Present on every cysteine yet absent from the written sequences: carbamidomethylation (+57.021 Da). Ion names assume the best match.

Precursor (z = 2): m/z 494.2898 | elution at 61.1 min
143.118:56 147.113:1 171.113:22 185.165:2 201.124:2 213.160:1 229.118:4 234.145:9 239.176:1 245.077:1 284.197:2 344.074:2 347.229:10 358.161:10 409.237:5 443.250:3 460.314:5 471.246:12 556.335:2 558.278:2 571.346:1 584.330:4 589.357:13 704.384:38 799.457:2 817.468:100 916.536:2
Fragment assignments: [(147.113, "y1+"), (234.145, "y2+"), (347.229, "y3+"), (460.314, "y4+"), (589.357, "y5+"), (704.384, "y6+"), (817.468, "y7+"), (409.237, "y7++"), (916.536, "y8+"), (171.113, "b2+"), (284.197, "b3+"), (571.346, "y5-H2O+"), (799.457, "y7-H2O+"), (143.118, "a2+"), (185.165, "int(VL-CO)"), (201.124, "int(IS)"), (213.160, "int(VL)"), (229.118, "int(LD)"), (245.077, "int(DE)"), (358.161, "int(LDE)"), (443.250, "int(EIIS)"), (471.246, "int(LDEI)")]
Suggested sequence: AVLDEIISK
How sure: very high
Competing matches: nothing close
Monoisotopic mass: 986.5648 Da
Error: +0.2 ppm
Precursor neutral mass: 986.565 Da
Residues the ladder does not order: none

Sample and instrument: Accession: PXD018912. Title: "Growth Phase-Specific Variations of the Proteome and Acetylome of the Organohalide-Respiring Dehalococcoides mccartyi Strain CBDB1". Organism: Dehalococcoides mccartyi CBDB1. The sample: strain: CBDB1; material: cells; medium: carbonate-buffered synthetic medium with acetate, hydrogen and 1,2,3-trichlorobenzene. Proteolysis: trypsin.